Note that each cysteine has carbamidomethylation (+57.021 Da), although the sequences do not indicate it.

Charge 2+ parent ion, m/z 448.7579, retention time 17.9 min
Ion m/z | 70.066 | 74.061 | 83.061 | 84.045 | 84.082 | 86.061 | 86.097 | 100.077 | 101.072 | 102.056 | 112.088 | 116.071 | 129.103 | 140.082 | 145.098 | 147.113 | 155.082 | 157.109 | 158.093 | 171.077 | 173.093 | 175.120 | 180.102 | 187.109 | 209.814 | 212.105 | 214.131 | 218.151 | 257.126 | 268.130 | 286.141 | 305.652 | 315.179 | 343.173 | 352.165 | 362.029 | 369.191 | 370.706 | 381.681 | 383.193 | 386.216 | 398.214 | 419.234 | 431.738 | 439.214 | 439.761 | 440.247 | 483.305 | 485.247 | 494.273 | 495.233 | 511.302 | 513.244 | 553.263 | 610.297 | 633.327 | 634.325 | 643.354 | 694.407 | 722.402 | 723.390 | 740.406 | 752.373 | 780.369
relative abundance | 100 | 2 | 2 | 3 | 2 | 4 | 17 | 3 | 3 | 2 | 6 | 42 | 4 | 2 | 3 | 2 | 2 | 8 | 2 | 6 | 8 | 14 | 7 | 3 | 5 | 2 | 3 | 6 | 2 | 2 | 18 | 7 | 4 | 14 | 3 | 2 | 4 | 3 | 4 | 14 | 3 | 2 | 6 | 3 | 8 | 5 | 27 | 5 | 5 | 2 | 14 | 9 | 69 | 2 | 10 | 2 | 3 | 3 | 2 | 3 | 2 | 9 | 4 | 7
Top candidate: RPSGIPNR
Reliability: likely
Runners-up: none found
Precursor neutral mass: 895.501 Da
Explained peaks: 70.07 -> immonium P, 86.10 -> immonium L/I, 112.09 -> immonium R-NH3, 157.11 -> y(1)-H2O, 158.09 -> y(1)-NH3, 175.12 -> y(1), 369.19 -> y(3)-NH3, 370.71 -> y(7)²⁺, 386.22 -> y(3), 398.21 -> b(4), 440.25 -> parent-NH3²⁺, 483.31 -> a(5), 494.27 -> b(5)-NH3, 511.30 -> b(5), 643.35 -> y(6), 694.41 -> a(7), 722.40 -> b(7), 723.39 -> y(7)-NH3, 740.41 -> y(7)

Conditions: The sample derives from Ursus arctos arctos. Conditions of this sample: material: blood plasma (EDTA); extract: 50K MWCO filter permeate. Digested with trypsin. Mass spectrometer: Q Exactive HF. Fragmentation method: HCD.